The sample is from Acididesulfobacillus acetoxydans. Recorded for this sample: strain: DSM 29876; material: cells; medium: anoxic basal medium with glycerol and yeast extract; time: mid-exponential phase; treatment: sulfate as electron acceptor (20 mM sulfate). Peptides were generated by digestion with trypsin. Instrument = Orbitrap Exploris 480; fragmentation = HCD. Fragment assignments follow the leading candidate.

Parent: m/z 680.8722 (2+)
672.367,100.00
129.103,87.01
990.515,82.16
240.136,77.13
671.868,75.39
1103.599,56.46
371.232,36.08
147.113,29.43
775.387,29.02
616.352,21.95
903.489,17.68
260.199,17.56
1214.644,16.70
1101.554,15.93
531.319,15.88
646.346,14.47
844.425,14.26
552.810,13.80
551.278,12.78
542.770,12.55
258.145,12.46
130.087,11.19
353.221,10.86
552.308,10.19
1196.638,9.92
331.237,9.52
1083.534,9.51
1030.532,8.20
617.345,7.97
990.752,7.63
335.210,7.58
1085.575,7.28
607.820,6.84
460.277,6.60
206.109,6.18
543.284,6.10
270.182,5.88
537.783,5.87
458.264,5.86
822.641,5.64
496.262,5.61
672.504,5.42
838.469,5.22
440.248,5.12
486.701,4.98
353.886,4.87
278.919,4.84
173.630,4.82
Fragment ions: y1-H2O 129.103; y1-NH3 130.087; y1 147.113; b2-H2O 240.136; b2 258.145; y2 260.199; y3 331.237; b3-H2O 353.221; b3 371.232; b4-H2O 440.248; b4 458.264; y4 460.277; y5 531.319; b10-NH3(2+) 542.770; b10(2+) 551.278; y10(2+) 552.308; y10(2+)+i 552.810; b11(2+) 607.820; y11(2+) 616.352; y6 646.346; parent-H2O(2+) 671.868; parent-NH3(2+) 672.367; y7 775.387; y8 903.489; y9 990.515; b10-H2O 1083.534; y10-H2O 1085.575; b10 1101.554; y10 1103.599; b11-H2O 1196.638; b11 1214.644
Peptide call: EKISKEDAEALK
Confidence: firm
Other contenders: none close
Formula: C58H101N15O22; Error: +3.9 ppm; Precursor neutral mass: 1359.730 Da